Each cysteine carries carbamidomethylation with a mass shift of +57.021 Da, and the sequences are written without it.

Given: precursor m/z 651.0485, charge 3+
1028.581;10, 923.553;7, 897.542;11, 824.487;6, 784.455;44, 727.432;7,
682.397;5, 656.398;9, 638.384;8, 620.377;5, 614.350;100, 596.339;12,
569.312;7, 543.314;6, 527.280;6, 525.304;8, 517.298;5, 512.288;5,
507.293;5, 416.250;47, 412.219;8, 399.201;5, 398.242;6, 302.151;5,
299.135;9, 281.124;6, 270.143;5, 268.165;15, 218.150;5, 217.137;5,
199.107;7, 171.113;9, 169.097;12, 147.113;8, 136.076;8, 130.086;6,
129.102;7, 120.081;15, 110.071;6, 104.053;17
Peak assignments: {"104.053": "imm(M)", "129.102": "y1-H2O", "130.086": "y1-NH3", "147.113": "y1", "169.097": "int PA", "171.113": "int AV", "199.107": "int PT", "218.150": "y2", "268.165": "int PAV", "270.143": "int PTA", "299.135": "b4-H2O", "302.151": "int AVM", "398.242": "y4-H2O", "412.219": "b5-H2O", "416.250": "y4", "512.288": "int PAVML", "517.298": "y5", "525.304": "b6-H2O", "543.314": "b6", "569.312": "int PAVMLG", "596.339": "y6-H2O", "614.350": "y6", "638.384": "b7-H2O", "656.398": "b7", "727.432": "y7", "784.455": "y8", "824.487": "b9", "897.542": "y9", "923.553": "b10", "1028.581": "y10"}
ID: AGSTILLPAVMLGIPTPTAK
Reliability: very high
Next best: none close
Theoretical neutral mass: 1950.1224 Da; Bond coverage: 12 of 19; Stretches of unproven order: A1-L6, P8-A9, P17-T18

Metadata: Sample origin: Danio rerio. Sample conditions: material: larval heads. The proteins underwent trypsin digestion. The peptides were measured on Q Exactive. These are deconvoluted peaks, so an ion of higher charge, the precursor included, can appear at its 1+ m/z.